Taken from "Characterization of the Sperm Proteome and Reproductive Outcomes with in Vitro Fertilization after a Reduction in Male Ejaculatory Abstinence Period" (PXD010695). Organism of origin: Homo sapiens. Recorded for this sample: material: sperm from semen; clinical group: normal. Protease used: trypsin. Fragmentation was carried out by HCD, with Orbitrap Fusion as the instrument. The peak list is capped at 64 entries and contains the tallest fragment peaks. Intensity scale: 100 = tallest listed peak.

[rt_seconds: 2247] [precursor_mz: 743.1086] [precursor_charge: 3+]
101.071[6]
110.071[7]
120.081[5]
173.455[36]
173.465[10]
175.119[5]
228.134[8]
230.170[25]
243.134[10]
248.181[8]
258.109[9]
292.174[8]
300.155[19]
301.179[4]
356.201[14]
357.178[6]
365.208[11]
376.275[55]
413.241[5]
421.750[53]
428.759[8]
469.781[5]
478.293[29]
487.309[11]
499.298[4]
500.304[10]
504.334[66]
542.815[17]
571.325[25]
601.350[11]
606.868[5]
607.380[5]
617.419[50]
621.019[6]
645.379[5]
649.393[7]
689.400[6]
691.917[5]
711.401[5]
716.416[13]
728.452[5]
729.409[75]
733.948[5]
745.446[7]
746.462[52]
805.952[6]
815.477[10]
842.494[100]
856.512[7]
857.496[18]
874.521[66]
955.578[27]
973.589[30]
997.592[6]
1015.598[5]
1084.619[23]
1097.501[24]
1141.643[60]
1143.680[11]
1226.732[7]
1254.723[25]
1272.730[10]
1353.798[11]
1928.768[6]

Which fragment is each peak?
376.275 -> y1, 504.334 -> y2, 617.419 -> y3, 746.462 -> y4, 874.521 -> y5, 973.589 -> y6, 1272.730 -> y9, 500.304 -> b3, 601.350 -> b4, 729.409 -> b5, 842.494 -> b6, 955.578 -> b7, 1084.619 -> b8, 1141.643 -> b9, 1254.723 -> b10, 1353.798 -> b11, 487.309 -> y2-NH3, 728.452 -> y4-H2O, 856.512 -> y5-H2O, 857.496 -> y5-NH3, 428.759 -> y5-H2O 2+, 478.293 -> y6-H2O 2+, 711.401 -> b5-H2O, 1226.732 -> a10, 228.134 -> VQ internal, 243.134 -> LE internal, 258.109 -> QE internal, 300.155 -> LEG internal, 357.178 -> VQE internal, 413.241 -> LLEG internal, 101.071 -> immonium Q, 230.170 -> whole tag

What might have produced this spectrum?
[+229.1629]-AQATQLLEGLVQELQK[+229.1629]
How sure: 0.99

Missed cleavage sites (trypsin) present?
Missed sites: 0.

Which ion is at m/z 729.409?
m/z 729.409 represents b5, namely the first 5 residues (AQATQ), charge 1+.

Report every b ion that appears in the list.
b3, b4, b5, b6, b7, b8, b9, b10 and b11.

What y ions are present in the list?
y1, y2, y3, y4, y5, y6 and y9.